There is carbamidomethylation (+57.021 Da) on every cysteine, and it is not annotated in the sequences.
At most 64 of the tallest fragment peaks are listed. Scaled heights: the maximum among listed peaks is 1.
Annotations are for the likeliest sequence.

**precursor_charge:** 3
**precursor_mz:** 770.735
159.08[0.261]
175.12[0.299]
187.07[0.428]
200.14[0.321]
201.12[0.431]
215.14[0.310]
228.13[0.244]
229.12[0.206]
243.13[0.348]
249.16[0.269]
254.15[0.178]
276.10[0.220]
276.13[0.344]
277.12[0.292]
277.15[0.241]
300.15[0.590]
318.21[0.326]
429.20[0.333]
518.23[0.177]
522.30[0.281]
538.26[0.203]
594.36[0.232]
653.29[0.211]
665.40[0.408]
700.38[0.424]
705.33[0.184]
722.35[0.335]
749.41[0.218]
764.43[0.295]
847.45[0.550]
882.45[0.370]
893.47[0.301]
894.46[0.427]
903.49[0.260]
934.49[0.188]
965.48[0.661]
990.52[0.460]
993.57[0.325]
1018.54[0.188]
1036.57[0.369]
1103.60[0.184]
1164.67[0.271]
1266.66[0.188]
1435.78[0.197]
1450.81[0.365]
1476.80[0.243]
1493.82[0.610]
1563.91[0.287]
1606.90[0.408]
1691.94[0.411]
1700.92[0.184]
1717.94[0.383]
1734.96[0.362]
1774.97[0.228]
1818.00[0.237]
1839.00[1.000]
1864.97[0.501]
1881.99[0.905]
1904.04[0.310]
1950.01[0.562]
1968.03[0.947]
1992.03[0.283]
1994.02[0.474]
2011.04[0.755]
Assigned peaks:
318.21 y2
594.36 y4
665.40 y5
1036.57 y8
1164.67 y9
1493.82 y12
1606.90 y13
1734.96 y14
1881.99 y15
2011.04 y16
187.07 b2
300.15 b3
429.20 b4
1476.80 y12-NH3
1717.94 y14-NH3
1818.00 y15-CH4SO
1864.97 y15-NH3
1994.02 y16-NH3
159.08 a2
749.41 precursor-CH4SO³⁺
518.23 internal-LEM(+15.99)Q
Peptide: ADLEM(+15.99)QIESLKEELAYLK(+43.01)K
Chance of being right: 90%
Molecular formula: C101H168N24O35S
Theoretical neutral mass: 2309.1825 Da
Share of listed intensity explained: 37%
Bonds covered: 11 of 18
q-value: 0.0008
Protein match: Keratin, type I cytoskeletal 14 (KRT14, P02533)
Location: 233-251
Organism: Homo sapiens
Observed mass: 2309.183 Da
Residues the ladder does not order: A1-D2, E8-L10, E12-L14, Y16-L17, K18-K19

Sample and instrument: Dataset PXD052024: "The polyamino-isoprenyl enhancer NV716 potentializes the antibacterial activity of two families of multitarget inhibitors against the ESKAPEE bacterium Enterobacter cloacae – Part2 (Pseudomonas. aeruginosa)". The sample was obtained from Pseudomonas aeruginosa BWHPSA046. Sample details: strain: PAO1; material: total cell lysate; extract: streptavidin enrichment of desthiobiotin-clicked proteins. Cleaved with trypsin. The instrument was Q Exactive Plus. Fragments with a clear isotope pattern were recalculated as singly charged ions.